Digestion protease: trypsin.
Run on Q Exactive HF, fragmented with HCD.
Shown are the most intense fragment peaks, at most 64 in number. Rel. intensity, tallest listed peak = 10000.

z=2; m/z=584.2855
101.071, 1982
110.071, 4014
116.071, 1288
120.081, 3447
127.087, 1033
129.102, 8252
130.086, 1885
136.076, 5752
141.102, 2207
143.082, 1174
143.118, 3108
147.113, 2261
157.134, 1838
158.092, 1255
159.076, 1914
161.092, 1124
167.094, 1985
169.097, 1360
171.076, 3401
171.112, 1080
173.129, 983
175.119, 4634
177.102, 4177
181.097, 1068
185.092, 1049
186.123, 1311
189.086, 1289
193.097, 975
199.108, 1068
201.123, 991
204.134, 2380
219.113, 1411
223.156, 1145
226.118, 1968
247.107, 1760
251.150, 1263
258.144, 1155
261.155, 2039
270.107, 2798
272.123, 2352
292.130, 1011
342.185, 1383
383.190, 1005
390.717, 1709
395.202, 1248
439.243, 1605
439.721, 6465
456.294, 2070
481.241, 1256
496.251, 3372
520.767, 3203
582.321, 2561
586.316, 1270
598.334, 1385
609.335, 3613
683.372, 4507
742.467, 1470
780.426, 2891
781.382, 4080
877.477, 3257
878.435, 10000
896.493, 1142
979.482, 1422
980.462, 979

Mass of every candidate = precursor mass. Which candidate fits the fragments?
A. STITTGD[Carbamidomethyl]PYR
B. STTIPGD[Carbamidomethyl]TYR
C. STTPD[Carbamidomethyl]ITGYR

Answer: C (STTPD[Carbamidomethyl]ITGYR). Series b and y, matched ions: 3 for A, 5 for B and 9 for C.

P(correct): 90%
Peaks accounted for: 136.076 = imm Y, 158.092 = y1-NH3, 161.092 = a2, 171.076 = b2-H2O, 175.119 = y1, 189.086 = b2, 272.123 = b3-H2O, 383.190 = int PD[Carbamidomethyl]I, 395.202 = y3, 439.721 = y7++, 481.241 = y8-H2O++, 496.251 = y4, 609.335 = y5, 781.382 = y6, 878.435 = y7, 979.482 = y8